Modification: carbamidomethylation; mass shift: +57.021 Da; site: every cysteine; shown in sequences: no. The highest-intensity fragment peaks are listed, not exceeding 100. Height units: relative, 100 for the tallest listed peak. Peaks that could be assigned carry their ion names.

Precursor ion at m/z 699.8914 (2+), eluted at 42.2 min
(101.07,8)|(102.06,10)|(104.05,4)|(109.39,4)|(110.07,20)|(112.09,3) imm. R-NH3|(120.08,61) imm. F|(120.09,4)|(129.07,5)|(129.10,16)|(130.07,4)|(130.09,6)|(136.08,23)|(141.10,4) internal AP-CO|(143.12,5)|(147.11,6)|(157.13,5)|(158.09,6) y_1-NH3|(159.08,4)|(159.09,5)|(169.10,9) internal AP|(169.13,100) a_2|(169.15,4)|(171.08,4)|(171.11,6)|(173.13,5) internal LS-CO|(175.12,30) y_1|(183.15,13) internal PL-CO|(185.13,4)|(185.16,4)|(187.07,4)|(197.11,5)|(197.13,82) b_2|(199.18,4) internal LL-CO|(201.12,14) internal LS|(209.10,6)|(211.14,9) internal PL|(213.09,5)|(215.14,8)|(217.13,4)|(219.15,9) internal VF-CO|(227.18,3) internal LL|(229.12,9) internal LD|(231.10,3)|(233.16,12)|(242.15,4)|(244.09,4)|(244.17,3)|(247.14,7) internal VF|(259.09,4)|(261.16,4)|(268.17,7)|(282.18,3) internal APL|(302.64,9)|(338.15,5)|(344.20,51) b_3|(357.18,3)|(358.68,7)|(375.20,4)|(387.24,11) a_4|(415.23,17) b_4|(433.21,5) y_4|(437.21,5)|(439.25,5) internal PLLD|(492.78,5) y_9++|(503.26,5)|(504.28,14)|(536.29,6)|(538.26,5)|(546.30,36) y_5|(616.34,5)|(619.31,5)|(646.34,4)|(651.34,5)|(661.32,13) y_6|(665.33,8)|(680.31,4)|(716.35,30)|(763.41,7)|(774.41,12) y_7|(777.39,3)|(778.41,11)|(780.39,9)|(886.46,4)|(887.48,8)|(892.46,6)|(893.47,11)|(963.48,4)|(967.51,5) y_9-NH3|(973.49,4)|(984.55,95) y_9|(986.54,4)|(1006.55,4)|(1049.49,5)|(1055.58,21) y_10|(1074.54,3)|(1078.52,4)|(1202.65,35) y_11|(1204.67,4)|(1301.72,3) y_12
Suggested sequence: PVFAPLLDLSNGR
P(correct): 0.99
Molecular formula: C64H103N17O18
Mass error: +1.1 ppm
Explained intensity: 61%
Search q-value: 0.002
Protein match: Aldo keto reductase family 1 member B4 (EmuJ_000523800, A0A068XZU8)
Peptide ends: one end was not made by the enzyme

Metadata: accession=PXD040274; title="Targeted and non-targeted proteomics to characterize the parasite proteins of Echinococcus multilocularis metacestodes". The sample was sourced from Echinococcus multilocularis. Protease used: trypsin. The fragments were produced by HCD.